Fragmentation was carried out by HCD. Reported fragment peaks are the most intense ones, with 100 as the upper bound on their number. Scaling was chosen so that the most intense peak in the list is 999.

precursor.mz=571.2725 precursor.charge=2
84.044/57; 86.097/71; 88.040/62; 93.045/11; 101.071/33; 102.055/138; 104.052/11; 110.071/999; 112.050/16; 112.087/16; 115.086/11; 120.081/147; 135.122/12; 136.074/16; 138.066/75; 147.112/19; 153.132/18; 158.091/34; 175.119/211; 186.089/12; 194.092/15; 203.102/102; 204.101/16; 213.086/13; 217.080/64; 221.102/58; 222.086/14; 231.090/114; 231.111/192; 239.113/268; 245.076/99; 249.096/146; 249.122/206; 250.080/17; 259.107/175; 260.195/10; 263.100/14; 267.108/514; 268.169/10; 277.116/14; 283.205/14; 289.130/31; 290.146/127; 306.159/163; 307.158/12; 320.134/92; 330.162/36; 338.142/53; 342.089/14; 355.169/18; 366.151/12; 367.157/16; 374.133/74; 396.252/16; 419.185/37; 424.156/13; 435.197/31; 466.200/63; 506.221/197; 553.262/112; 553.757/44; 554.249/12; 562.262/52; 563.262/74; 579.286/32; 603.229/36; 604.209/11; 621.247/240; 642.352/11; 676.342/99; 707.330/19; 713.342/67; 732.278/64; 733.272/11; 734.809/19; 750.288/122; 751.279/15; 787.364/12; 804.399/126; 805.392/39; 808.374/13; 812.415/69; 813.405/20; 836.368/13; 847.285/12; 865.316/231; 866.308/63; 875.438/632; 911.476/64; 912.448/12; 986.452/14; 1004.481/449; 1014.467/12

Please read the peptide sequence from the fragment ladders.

The precursor m/z of 571.2725 at charge 2+ translates to a neutral mass of 1140.530 Da.

y ladder (C-terminus first), start = water + proton (19.018):
y1 175.119: +156.101 = R
y2 306.159: +131.040 = M
y3 435.197: +129.038 = E
y4 563.262: +128.065 = Q
y5 676.342: +113.080 = L/I
y6 804.399: +128.057 = Q
y7 875.438: +71.039 = A
y8 1004.481: +129.043 = E
MH+ exceeds the last y ion by 137.06, corresponding to H

b ladder, read from the N-terminal end, beginning with a proton (1.007):
b2 267.108: +266.101 = a gap that may be E + H (this step gives no order)
b3 338.142: +71.034 = A
b4 466.200: +128.058 = Q
b5 579.286: +113.086 = L/I

Matched peptide: HEAQIQEMR. Calculated mass: 1140.535 Da. The steps do not tell L from I, so the letters chosen there are not shown by the ladders.

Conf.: almost certain
Assigned peaks: E-H2O immonium at 84.044 | L/I immonium at 86.097 | Q immonium at 101.071 | E immonium at 102.055 | M immonium at 104.052 | H immonium at 110.071 | R-NH3 immonium at 112.087 | y1-NH3 at 158.091 | y1 at 175.119 | a2 at 239.113 | b2-H2O at 249.096 | b2 at 267.108 | y2-NH3 at 289.130 | b5^2 at 290.146 | y2 at 306.159 | b3-H2O at 320.134 | y5-NH3^2 at 330.162 | b3 at 338.142 | y3 at 435.197 | b4 at 466.200 | precursor-H2O^2 at 562.262 | y4 at 563.262 | b5 at 579.286 | y5 at 676.342 | y6-NH3 at 787.364 | y6 at 804.399 | y7 at 875.438 | y8 at 1004.481